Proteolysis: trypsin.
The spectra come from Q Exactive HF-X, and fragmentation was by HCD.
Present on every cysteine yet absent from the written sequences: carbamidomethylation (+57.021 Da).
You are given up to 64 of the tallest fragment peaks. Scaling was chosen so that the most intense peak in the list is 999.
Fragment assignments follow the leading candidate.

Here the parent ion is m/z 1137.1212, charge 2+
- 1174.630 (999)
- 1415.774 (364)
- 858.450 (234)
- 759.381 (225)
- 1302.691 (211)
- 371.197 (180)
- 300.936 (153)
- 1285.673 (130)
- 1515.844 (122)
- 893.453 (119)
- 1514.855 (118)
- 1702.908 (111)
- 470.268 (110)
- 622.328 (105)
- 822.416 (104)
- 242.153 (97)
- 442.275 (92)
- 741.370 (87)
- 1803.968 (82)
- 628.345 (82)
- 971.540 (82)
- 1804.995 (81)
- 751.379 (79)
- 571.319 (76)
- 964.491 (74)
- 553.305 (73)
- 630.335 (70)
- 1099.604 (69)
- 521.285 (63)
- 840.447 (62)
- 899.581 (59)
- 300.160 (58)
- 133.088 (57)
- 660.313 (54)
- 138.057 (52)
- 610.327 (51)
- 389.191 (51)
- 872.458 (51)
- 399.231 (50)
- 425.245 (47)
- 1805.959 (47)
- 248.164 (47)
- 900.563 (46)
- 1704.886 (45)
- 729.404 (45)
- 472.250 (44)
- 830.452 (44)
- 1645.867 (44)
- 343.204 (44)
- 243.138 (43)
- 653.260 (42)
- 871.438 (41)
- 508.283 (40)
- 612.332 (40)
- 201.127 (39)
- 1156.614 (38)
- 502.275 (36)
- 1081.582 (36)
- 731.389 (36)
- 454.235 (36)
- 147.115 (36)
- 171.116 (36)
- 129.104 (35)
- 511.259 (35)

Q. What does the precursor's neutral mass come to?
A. 2272.228 Da = 2 × (m/z − 1.00728).

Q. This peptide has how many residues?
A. It has 22 residues.

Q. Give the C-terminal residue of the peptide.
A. Lysine (K).

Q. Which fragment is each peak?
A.
* 147.115 = y1
* 248.164 = y2
* 521.285 = y4
* 622.328 = y5
* 751.379 = y6
* 822.416 = y7
* 893.453 = y8
* 964.491 = y9
* 1174.630 = y11
* 1302.691 = y12
* 1415.774 = y13
* 1514.855 = y14
* 1702.908 = y16
* 1803.968 = y17
* 242.153 = b3
* 371.197 = b4
* 470.268 = b5
* 571.319 = b6
* 628.345 = b7
* 759.381 = b8
* 858.450 = b9
* 971.540 = b10
* 1099.604 = b11
* 129.104 = y1-H2O
* 1156.614 = y11-H2O
* 1285.673 = y12-NH3
* 553.305 = b6-H2O
* 610.327 = b7-H2O
* 741.370 = b8-H2O
* 840.447 = b9-H2O
* 1081.582 = b11-H2O
* 343.204 = a4
* 442.275 = a5
* 731.389 = a8
* 830.452 = a9
* 171.116 = int. GL
* 201.127 = int. VT
* 243.138 = int. LE
* 300.160 = int. GLE
* 389.191 = int. VTGM
* 399.231 = int. GLEV

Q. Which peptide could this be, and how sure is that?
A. {"AGLEVTGMVLQPLAAAETCLTK": "probable, 90%"}

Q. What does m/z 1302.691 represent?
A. mz=1302.691; ion=y12; description=the last 12 residues (QPLAAAETCLTK), charge 1+

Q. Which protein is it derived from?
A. Cell division protein FtsA (ftsA, A0A1D2LTL3, Brochothrix thermosphacta), residues 176 to 197.